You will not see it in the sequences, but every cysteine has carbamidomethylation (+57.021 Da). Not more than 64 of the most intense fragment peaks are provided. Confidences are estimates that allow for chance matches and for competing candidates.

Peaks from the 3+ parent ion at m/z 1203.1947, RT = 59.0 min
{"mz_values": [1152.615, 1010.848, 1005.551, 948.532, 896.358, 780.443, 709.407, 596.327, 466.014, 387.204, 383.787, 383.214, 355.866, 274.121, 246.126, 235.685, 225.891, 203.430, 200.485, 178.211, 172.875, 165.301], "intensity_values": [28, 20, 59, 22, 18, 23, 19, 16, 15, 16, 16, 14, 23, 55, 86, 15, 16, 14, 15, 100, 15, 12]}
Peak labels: y_3 at 383.214; y_5 at 596.327; y_6 at 709.407; y_7 at 780.443; y_9 at 948.532; y_10 at 1005.551; y_11 at 1152.615; b_2 at 274.121; b_3 at 387.204; a_2 at 246.126
Best match: CILCACCTTSCPVYWSEGSYFGPAAIVNAHR 90%
Modified residues: only the fixed ones; Molecular formula: C155H231N43O47S5; Monoisotopic mass: 3606.5611 Da; Intensity explained: 55%; Backbone bonds with an ion: 9 of 30; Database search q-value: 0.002; Organism: Mycolicibacterium smegmatis; Neutral mass: 3606.562 Da

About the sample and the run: The sample comes from Mycolicibacterium smegmatis. Experimental condition: material: cells; genotype: wild type (untagged); time: stationary phase (24 h); medium: Middlebrook 7H9 with 0.2% glycerol and 0.05% Tween 80; extract: anti-FLAG immunoprecipitation eluate. Protease used: trypsin. The spectra come from Orbitrap Fusion Lumos, and fragmentation was by HCD.